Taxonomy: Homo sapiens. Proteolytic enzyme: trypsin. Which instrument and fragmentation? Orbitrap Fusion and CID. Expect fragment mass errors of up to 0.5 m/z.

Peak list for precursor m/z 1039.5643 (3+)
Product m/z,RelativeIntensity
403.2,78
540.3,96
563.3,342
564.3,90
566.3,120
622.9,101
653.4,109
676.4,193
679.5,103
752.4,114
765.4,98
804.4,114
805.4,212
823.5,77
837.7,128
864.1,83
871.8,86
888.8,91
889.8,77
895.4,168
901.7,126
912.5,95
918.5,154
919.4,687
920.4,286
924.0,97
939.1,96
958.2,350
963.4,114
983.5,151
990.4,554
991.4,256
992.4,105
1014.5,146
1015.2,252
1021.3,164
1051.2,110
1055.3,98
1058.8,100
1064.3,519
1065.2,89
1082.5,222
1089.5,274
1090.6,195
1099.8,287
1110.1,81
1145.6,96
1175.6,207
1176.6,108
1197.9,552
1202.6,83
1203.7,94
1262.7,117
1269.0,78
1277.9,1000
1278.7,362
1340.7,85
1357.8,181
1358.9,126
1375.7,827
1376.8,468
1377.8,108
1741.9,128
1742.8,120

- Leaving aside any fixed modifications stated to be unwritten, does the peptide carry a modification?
  Yes, it bears a TMTpro tag on the N-terminus and carbamidomethylation on C24.

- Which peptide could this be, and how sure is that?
  * (+304.21)-GEGTGVLGSLSLPLSELLVADQLC(+57.02)LDR: 0.99

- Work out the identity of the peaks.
  b23(2+) (1277.9) | b12 (1375.7) | y7 (919.4) | y8 (990.4) | b19(2+) (1064.3) | b12+i (1376.8) | b17(2+) (958.2) | y4 (563.3) | b20(2+) (1099.8) | y7+i (920.4) | y9 (1089.5) | y8+i (991.4) | b6 (805.4) | b10 (1175.6) | y9+i (1090.6) | y5 (676.4) | b24(2+) or b12-H2O (1357.8) | b7 (918.5) | b18(2+) (1014.5) | y15 (1741.9) | b16(2+) (901.7) | y15+i (1742.8) | b11 (1262.7) | y6 (804.4) | b10+i (1176.6) | b19-H2O(2+) (1055.3) | y4+i (564.3) | y15(2+) (871.8) | y10 (1202.6) | y3 (403.2)

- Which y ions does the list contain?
  y3, y4, y5, y6, y7, y8, y9, y10 and y15.

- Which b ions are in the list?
  b6, b7, b10, b11, b12, b16, b17, b18, b19, b20 and b23.

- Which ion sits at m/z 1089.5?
  Ion: y9. m/z: 1089.5. Corresponds to the last 9 residues (VADQLCLDR), charge 1+.